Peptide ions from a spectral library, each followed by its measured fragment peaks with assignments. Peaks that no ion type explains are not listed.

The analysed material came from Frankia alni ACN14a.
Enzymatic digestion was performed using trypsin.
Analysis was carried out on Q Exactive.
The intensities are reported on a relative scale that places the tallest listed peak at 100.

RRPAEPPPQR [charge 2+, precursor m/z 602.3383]
157.11: 3 "y1-H2O"
175.12: 24 "y1"
254.16: 3 "int RP"
296.18: 5 "b2-NH3"
313.21: 9 "b2"
481.30: 8 "b4"
515.28: 3 "b9^2"
515.78: 3 "y9-NH3^2"
524.29: 43 "y9^2"
593.83: 93 "precursor-NH3^2"
594.33: 100 "y5"
610.34: 25 "b5"
891.47: 22 "y8"
1029.56: 3 "b9"
P(correct): 0.99

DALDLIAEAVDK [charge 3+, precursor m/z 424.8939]
102.06: 21 "immonium E"
129.10: 21 "y1-H2O"
130.09: 16 "y1-NH3"
143.12: 9 "int AV-CO"
147.11: 33 "y1"
157.13: 9 "int AL-CO"
159.08: 59 "a2"
171.11: 8 "int AV"
173.09: 24 "int AE-CO"
185.13: 8 "int AL"
187.07: 63 "b2"
201.09: 49 "int AE"
201.12: 26 "int LD-CO"
229.12: 33 "int LD"
244.13: 12 "y2-H2O"
245.11: 6 "y2-NH3"
262.14: 91 "y2"
272.12: 42 "int AEA"
272.16: 5 "a3"
282.15: 7 "b3-H2O"
286.14: 7 "int AVD"
300.16: 45 "b3"
342.20: 9 "int LDL"
343.20: 9 "y3-H2O"
361.21: 27 "y3"
371.19: 6 "int AEAV"
397.17: 10 "b4-H2O"
413.24: 10 "int ALDL"
415.18: 100 "b4"
432.25: 58 "y4"
500.28: 14 "a5"
510.26: 3 "b5-H2O"
528.27: 26 "b5"
543.28: 15 "y5-H2O"
561.29: 33 "y5"
632.33: 77 "y6"
745.42: 8 "y7"
P(correct): 0.99

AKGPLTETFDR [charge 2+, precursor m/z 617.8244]
86.10: 26 "immonium L/I"
102.05: 7 "immonium E"
112.09: 11 "immonium R-NH3"
157.11: 4 "y1-H2O"
175.12: 60 "y1"
183.11: 7 "b2-NH3"
200.14: 34 "b2"
239.15: 7 "b3-H2O"
257.16: 10 "b3"
489.75: 6 "y8^2"
538.26: 10 "y4"
582.31: 24 "y10^2"
667.31: 12 "y5"
768.35: 41 "y6"
881.43: 13 "y7"
978.49: 30 "y8"
1017.49: 7 "y9-H2O"
1018.48: 7 "y9-NH3"
1035.51: 100 "y9"
P(correct): 0.99

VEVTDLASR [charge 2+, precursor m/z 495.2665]
72.08: 90 "immonium V"
86.10: 92 "immonium L/I"
102.06: 10 "immonium E"
112.09: 3 "immonium R-NH3"
175.12: 23 "y1"
185.13: 3 "int LA"
201.12: 84 "a2"
229.12: 100 "b2"
262.15: 7 "y2"
328.19: 4 "b3"
333.19: 12 "y3"
429.24: 5 "b4"
446.27: 29 "y4"
662.35: 56 "y6"
761.42: 67 "y7"
872.44: 4 "y8-H2O"
890.46: 11 "y8"
P(correct): 0.99

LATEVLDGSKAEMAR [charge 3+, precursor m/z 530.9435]
155.08: 11 "int AT-H2O"
157.13: 100 "a2"
173.06: 24 "int DG"
173.09: 13 "int AT"
175.12: 66 "y1"
185.13: 64 "b2"
185.16: 18 "int VL-CO"
201.12: 37 "int EV-CO"
203.10: 35 "int TE-CO"
213.09: 10 "int TE-H2O"
213.16: 10 "int VL"
229.12: 25 "int EV"
231.10: 86 "int TE"
284.12: 20 "int ATE-H2O"
302.14: 12 "int ATE"
330.17: 34 "int TEV"
377.20: 15 "y3"
425.22: 38 "y8^2"
482.73: 39 "y9^2"
506.24: 20 "y4"
539.27: 69 "y10^2"
577.28: 50 "y5"
588.81: 76 "y11^2"
644.33: 17 "y12-H2O^2"
653.33: 30 "y12^2"
694.84: 17 "y13-H2O^2"
695.34: 19 "y13-NH3^2"
703.85: 66 "y13^2"
705.37: 15 "y6"
730.36: 19 "y14-H2O^2"
739.37: 27 "y14^2"
775.38: 10 "y7-NH3"
792.41: 11 "y7"
849.43: 62 "y8"
964.45: 72 "y9"
1077.54: 52 "y10"
1176.61: 15 "y11"
P(correct): 0.99